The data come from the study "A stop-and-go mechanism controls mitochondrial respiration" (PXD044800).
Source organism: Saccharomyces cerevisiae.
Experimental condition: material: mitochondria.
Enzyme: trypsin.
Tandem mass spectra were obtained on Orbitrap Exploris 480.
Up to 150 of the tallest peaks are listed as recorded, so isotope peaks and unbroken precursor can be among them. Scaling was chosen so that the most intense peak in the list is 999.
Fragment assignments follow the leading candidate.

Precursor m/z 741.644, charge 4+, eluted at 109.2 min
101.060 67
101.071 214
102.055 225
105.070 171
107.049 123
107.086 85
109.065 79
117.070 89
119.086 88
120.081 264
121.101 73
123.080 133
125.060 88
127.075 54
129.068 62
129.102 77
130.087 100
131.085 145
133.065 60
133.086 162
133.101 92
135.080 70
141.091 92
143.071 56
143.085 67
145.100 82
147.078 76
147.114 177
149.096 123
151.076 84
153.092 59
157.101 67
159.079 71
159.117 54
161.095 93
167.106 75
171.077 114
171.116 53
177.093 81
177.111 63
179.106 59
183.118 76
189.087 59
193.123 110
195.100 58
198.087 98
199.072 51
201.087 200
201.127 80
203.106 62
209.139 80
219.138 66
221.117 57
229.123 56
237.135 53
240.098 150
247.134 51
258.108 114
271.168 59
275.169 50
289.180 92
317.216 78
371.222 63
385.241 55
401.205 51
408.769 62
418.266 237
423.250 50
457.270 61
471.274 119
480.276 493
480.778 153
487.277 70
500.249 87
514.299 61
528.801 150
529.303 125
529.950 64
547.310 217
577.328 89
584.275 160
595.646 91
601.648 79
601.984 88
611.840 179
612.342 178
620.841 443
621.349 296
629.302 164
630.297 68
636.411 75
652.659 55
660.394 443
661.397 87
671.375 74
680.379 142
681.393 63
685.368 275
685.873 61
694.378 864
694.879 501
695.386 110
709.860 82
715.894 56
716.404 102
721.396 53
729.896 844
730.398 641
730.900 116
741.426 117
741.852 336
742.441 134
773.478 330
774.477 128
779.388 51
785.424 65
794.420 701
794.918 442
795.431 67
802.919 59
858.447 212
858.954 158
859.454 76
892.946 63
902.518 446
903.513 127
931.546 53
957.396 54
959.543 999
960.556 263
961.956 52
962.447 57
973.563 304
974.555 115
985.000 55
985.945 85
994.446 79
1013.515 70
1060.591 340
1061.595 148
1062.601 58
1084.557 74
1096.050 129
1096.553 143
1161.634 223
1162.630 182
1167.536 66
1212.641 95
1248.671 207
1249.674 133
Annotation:
mz,ion
101.071,Q immonium
102.055,E immonium
120.081,F immonium
129.102,y(1)-H2O
130.087,y(1)-NH3
147.114,y(1)
171.077,int ST-H2O
189.087,int ST
201.087,int AE
201.127,y(4)-NH3++
240.098,int EQ-H2O
258.108,int EQ
317.216,y(3)
401.205,int SAEI
418.266,y(4)
471.274,b(8)-H2O++
480.276,b(8)++
480.778,b(8)++ isotope
487.277,y(9)++
500.249,int PPSFA
528.801,b(9)++
529.303,b(9)++ isotope
529.950,b(14)+++
547.310,y(5)
577.328,b(10)++
601.648,b(16)+++
601.984,b(16)+++ isotope
611.840,b(11)-H2O++
612.342,b(11)-H2O++ isotope
620.841,b(11)++
621.349,b(11)++ isotope
660.394,y(6)
661.397,y(6) isotope
685.368,b(12)-H2O++
685.873,b(12)-H2O++ isotope
694.378,b(12)++
694.879,b(12)++ isotope
695.386,b(12)++ 2nd isotope
729.896,b(13)++
730.398,b(13)++ isotope
730.900,b(13)++ 2nd isotope
773.478,b(6)
774.477,b(6) isotope
794.420,b(14)++
794.918,b(14)++ isotope
858.447,b(15)++
858.954,b(15)++ isotope
859.454,b(15)++ 2nd isotope
902.518,y(8)
931.546,a(8)
959.543,b(8)
973.563,y(9)
1060.591,y(10)
1061.595,y(10) isotope
1062.601,y(10) 2nd isotope
1096.050,b(20)++
1096.553,b(20)++ isotope
1161.634,y(11)
1162.630,y(11) isotope
1248.671,y(12)
1249.674,y(12) isotope
Ranked matches:
1) LRK[+27.9949]PIHADPPSFAEQSTSAEILETGIK	20%
2) [+27.9949]-LRKPIHADPPSFAEQSTSAEILETGIK	20%
3) anything else	60%
Observed mass: 2962.547 Da